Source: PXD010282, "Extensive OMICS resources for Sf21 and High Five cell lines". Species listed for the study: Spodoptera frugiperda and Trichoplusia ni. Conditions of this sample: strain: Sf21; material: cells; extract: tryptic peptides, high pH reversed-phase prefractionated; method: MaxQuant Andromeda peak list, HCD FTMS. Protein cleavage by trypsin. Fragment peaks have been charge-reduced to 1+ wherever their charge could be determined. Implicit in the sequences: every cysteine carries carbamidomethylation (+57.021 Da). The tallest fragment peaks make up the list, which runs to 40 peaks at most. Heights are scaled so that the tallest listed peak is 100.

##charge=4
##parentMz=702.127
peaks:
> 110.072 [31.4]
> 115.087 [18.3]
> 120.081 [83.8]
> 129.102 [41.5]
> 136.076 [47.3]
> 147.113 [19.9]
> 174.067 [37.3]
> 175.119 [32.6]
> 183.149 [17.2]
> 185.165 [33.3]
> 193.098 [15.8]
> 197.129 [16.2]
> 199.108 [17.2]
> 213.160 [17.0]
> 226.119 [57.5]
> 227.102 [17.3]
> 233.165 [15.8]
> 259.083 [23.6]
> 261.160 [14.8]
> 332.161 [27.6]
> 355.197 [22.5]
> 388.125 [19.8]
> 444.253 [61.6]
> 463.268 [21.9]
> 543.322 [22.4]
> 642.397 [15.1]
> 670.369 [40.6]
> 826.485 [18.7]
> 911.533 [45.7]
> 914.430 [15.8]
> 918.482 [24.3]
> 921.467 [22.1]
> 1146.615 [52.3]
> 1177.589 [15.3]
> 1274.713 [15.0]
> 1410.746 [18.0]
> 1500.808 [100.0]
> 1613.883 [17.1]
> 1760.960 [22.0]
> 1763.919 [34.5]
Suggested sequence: QLNNYVAEIFLPEKPKPDIQSSFK (prob. 90%)
Molecular formula: C130H201N31O38
Calculated monoisotopic mass: 2804.4749 Da
Matched intensity: 39%
Backbone bonds with an ion: 8 of 23
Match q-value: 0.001
Observed mass: 2804.479 Da
Order not fixed by the main ion series: Q1-I9, P12-E13, P15-K16, P17-D18, I19-F23
Fragment annotation: 120.081 -> imm. F | 129.102 -> y1-H2O | 136.076 -> imm. Y | 147.113 -> y1 | 355.197 -> y6++ | 914.430 -> b8-H2O | 921.467 -> y8 | 1146.615 -> y10 | 1274.713 -> y11 | 1500.808 -> y13 | 1613.883 -> y14 | 1760.960 -> y15